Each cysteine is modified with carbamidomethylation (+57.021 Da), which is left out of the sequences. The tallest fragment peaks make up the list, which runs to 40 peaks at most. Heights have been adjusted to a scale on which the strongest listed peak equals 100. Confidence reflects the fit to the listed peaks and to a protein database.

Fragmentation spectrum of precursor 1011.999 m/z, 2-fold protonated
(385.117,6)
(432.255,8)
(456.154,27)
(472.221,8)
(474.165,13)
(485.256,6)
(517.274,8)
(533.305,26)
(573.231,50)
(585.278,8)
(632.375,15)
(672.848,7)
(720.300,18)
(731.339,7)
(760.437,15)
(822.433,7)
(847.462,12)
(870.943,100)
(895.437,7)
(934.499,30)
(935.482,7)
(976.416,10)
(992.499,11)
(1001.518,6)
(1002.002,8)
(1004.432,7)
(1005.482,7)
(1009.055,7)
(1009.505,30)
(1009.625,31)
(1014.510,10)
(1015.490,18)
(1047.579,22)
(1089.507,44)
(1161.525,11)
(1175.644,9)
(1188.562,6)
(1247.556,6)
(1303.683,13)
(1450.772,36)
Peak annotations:
- y4+, 432.255
- y5+, 533.305
- y6+, 632.375
- y8+, 760.437
- y9+, 847.462
- y10+, 934.499
- y11+, 1047.579
- y12+, 1175.644
- y13+, 1303.683
- y14+, 1450.772
- b5+, 474.165
- b6+, 573.231
- b7+, 720.300
- b9+, 976.416
- b10+, 1089.507
- b4-H2O+, 385.117
- b5-H2O+, 456.154
- internal-FQQL, 517.274
Potential peptides: {"[Gln->pyro-Glu]-QGM[Oxidation]SAVFQQLSSGAVTSGLR": "99%"}
PTMs: cyclisation to pyroglutamate on the N-terminus and oxidation on M3 | Formula: C85H139N25O30S | Share of listed intensity explained: 53% | Residues whose order the peaks leave open: Q1-A5, G13-A14, S17-R20

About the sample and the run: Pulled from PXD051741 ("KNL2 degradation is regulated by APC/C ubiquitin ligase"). Sample: Arabidopsis thaliana. Experimental condition: extract: IgG bead affinity purification, in-gel tryptic digest. Proteolytic enzyme: trypsin. Mass spectrometer: maXis.